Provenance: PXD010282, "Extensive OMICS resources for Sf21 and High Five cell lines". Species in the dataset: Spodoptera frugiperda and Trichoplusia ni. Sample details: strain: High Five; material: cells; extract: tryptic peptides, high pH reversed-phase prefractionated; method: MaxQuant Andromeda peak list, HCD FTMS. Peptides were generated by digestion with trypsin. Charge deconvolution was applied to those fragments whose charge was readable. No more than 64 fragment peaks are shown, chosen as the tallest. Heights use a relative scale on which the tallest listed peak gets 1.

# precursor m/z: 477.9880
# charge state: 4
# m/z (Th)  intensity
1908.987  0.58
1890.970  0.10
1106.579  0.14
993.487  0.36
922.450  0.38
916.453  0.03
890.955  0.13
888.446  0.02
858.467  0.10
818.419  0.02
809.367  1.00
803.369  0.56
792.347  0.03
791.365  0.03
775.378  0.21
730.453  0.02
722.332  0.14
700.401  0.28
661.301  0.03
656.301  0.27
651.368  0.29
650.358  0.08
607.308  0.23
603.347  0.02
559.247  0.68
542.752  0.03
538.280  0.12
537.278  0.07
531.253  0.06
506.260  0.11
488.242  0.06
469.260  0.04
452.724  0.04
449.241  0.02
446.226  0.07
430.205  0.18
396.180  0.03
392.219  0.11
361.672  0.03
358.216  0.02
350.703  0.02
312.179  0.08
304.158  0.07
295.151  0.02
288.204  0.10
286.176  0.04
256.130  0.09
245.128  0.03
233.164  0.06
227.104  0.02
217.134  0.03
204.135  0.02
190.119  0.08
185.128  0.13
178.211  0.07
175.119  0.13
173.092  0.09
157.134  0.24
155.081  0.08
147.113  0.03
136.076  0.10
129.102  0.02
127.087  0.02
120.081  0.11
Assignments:
- imm(F), 120.081
- int LA-CO, 157.134
- y1+, 175.119
- int LA, 185.128
- int PF-CO, 217.134
- int EP, 227.104
- int PF, 245.128
- y2-NH3+, 295.151
- y5++, 304.158
- y2+, 312.179
- int PFL, 358.216
- y6++, 361.672
- y7-H2O++, 396.180
- b4+, 430.205
- y3+, 449.241
- y8-H2O++, 452.724
- y9-H2O++, 488.242
- y4+, 506.260
- a5+, 531.253
- b5+, 559.247
- y5+, 607.308
- b6+, 656.301
- y6+, 722.332
- a7+, 775.378
- y7-NH3+, 792.347
- b7+, 803.369
- y7+, 809.367
- b8+, 916.453
- y8+, 922.450
- y9+, 993.487
- y10+, 1106.579
Rank 1: GRTDEPFLAISDTGHHR
Match confidence: firm
Mods: none; Chemical formula: C81H125N27O27; Precursor error: -0.5 ppm; Share of listed intensity explained: 65%; Backbone bonds with an ion: 13 of 16; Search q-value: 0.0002; Observed mass: 1907.923 Da